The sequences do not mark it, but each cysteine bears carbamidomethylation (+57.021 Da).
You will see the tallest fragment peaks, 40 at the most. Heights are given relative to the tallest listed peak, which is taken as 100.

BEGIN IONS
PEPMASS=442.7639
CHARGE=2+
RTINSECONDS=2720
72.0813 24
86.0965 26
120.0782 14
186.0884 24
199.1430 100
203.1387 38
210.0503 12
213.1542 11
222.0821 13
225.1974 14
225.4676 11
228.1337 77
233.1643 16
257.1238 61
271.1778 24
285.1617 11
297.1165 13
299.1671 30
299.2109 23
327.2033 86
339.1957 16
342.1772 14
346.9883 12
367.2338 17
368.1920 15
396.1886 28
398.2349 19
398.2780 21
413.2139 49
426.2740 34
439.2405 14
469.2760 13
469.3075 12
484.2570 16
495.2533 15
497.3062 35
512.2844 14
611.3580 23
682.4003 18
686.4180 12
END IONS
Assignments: [(203.14, "y2+"), (199.14, "b2+"), (327.20, "b4+"), (426.27, "b5+"), (497.31, "b6+"), (611.36, "b7+"), (682.40, "b8+"), (299.21, "a4+"), (398.28, "a5+"), (228.13, "int(VAG)"), (257.12, "int(ANA)"), (342.18, "int(GVAN)"), (72.08, "imm V"), (86.10, "imm L/I")]
Putative IDs: {"VVAGVANALA": "near certain, 99%"}
Mods: none; Intensity explained: 56%; Bonds covered: 6 of 9; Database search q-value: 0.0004; Precursor neutral mass: 883.513 Da; Termini: one end was not made by the enzyme; Order taken from the database: A3-G4, L9-A10

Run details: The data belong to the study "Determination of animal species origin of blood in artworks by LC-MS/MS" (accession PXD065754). Sample details: extract: tryptic peptide digest. The enzyme used for digestion was trypsin. Instrument of acquisition: timsTOF HT.